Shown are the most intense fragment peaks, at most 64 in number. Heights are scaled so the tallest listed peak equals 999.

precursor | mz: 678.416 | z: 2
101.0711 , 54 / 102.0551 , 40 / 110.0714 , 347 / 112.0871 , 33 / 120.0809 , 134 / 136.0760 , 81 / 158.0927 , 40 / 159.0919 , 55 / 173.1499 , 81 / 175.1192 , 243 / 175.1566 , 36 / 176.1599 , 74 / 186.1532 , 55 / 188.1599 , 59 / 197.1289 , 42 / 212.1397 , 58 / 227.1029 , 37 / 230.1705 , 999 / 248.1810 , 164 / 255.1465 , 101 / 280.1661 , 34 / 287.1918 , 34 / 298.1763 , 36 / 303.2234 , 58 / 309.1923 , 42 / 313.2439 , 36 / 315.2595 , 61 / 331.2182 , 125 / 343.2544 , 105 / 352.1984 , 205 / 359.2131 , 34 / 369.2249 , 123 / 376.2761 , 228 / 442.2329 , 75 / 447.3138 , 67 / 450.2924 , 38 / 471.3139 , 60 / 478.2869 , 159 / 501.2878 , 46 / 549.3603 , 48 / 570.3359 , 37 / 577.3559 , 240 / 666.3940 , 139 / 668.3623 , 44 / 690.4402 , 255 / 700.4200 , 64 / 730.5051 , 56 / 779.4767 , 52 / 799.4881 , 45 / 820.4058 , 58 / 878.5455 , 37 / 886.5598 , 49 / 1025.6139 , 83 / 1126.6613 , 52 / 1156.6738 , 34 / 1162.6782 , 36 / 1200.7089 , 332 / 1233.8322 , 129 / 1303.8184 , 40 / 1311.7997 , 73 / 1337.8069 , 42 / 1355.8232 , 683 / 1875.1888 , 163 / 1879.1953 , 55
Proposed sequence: [TMT6plex]-TFVLPVTPPR
Probability: 0.99
Calculated monoisotopic mass: 1354.8176 Da | Protein match: Intercellular adhesion molecule 3 (ICAM3, P32942) | Protein positions: 215-224 | Protein's organism: Homo sapiens | Measured neutral mass: 1354.817 Da | Order not shown by the fragments: P5-V6
Matched peaks:
y1	175.1192
y3	369.2249
y6	666.3940
y7	779.4767
y8	878.5455
y9	1025.6139
b1	331.2182
b2	478.2869
b3	577.3559
b4	690.4402
b6	886.5598
y1-NH3	158.0927
y2-NH3	255.1465
y3-NH3	352.1984
a1	303.2234
a2	450.2924
a3	549.3603
prec	1355.8232
int(PVT-H2O)	280.1661
int(PVT)	298.1763
immonium R-NH3	112.0871
immonium F	120.0809
whole tag	230.1705

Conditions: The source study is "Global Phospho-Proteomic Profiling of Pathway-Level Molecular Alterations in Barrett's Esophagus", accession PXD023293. The sample was taken from Homo sapiens. Recorded for this sample: material: esophageal biopsy; multiplexed: Barrett's esophagus, paired adjacent normal and non-Barrett's control biopsies. The protein sample was treated with trypsin for digestion. Instrument for these spectra: Q Exactive HF-X. Fragments with a clear isotope pattern were recalculated as singly charged ions.